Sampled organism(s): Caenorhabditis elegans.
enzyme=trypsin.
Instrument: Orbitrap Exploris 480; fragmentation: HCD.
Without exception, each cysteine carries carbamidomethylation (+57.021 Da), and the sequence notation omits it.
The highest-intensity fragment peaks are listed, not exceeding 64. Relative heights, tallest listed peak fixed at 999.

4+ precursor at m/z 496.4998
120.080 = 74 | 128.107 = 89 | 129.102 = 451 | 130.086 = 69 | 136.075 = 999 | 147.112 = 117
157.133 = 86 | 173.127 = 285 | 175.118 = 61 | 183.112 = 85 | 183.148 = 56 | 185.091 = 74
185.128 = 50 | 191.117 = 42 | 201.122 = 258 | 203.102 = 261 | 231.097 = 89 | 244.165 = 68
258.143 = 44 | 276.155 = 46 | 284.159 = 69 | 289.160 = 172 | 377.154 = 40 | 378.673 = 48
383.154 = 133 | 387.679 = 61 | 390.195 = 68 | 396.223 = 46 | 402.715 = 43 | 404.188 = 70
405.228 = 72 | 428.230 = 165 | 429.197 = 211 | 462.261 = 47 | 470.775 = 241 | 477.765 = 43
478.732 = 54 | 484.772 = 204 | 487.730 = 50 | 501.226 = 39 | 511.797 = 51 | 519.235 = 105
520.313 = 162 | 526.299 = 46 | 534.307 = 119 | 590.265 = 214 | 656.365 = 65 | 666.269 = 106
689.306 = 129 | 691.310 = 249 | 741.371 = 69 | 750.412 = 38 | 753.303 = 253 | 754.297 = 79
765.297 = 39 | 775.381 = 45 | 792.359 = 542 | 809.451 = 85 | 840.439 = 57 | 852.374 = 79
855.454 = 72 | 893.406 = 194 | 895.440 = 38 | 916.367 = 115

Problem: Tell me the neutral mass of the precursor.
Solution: Neutral mass: 1981.970 Da; formula: (m/z − 1.00728) × 4.

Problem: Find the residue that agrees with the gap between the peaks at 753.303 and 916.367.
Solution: gap=163.064; residue=tyrosine (Y); residue mass=163.063

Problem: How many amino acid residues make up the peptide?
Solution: It contains 17 residues.

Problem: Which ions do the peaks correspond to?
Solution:
m/z 129.102: y1-H2O
m/z 130.086: y1-NH3
m/z 136.075: imm Y
m/z 147.112: y1
m/z 258.143: y2-H2O
m/z 276.155: y2
m/z 377.154: y6^2
m/z 390.195: y3
m/z 428.230: b8^2
m/z 484.772: b9^2
m/z 501.226: y4-H2O
m/z 519.235: y4
m/z 534.307: b10^2
m/z 666.269: y5
m/z 689.306: y6-CH4SO
m/z 753.303: y6
m/z 852.374: y7-CH4SO
m/z 855.454: b8
m/z 916.367: y7

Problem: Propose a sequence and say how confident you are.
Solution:
* KVSGPKEEIVYSM(ox)ENEK	high

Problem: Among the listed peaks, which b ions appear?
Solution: b8, b9 and b10.

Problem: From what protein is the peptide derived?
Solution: Vitellogenin-3 (vit-3, Q9N4J2), residues 288 to 304 (shared; other genes: 2).